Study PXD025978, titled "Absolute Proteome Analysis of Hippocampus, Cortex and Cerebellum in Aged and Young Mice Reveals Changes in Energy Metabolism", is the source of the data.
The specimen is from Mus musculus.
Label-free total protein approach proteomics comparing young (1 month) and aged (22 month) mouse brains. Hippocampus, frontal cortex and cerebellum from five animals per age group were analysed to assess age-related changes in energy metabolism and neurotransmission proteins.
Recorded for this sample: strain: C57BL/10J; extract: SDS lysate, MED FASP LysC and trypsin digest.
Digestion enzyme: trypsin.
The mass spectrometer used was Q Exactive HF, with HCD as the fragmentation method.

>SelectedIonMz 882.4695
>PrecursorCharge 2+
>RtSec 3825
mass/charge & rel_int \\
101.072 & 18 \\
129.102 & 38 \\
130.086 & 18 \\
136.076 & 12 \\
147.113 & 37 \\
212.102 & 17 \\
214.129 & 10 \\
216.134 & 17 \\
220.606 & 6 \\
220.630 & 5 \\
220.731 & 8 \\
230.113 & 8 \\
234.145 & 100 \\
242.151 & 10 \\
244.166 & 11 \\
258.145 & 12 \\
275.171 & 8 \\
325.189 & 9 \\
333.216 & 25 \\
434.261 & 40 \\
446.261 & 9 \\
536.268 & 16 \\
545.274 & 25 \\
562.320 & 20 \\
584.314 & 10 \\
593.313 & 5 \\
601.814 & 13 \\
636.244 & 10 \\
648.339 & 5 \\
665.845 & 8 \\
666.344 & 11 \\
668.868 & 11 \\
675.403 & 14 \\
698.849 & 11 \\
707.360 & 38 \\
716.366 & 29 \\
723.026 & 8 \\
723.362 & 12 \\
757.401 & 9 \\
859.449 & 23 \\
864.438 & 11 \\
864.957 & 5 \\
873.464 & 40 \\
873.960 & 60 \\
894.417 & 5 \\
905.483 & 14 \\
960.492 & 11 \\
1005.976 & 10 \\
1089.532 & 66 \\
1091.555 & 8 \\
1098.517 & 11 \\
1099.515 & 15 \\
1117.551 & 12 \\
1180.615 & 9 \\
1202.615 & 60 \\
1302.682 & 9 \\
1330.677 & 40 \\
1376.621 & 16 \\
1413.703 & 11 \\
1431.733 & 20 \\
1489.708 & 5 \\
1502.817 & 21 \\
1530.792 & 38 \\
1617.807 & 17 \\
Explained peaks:
101.07 → imm(Q)
129.10 → y1-18
130.09 → y1-17
147.11 → y1
212.10 → QT-18 internal
216.13 → y2-18
230.11 → QT internal
234.15 → y2
242.15 → LQ internal
333.22 → y3
434.26 → y4
536.27 → b9-18(2+)
545.27 → b9(2+)
562.32 → y5
584.31 → b5
601.81 → b10(2+)
665.85 → b11(2+)
666.34 → b11(2+) isotope
668.87 → y11(2+)
675.40 → y6
707.36 → b12-18(2+)
716.37 → b12(2+)
859.45 → b7
873.46 → p-18(2+)
873.96 → p-17(2+)
905.48 → y8
960.49 → b8
1089.53 → b9
1180.62 → y10
1202.62 → b10
1302.68 → a11
1330.68 → b11
1413.70 → b12-18
1431.73 → b12
1530.79 → b13
1617.81 → b14
Proposed sequence: GLQERFQTEIQTVSK
Probability: 99%
Monoisotopic mass: 1762.9214 Da; Precursor mass error: +1.7 ppm; Bond coverage: 10 of 14; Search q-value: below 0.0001; Organism: Mus musculus; Measured neutral mass: 1762.924 Da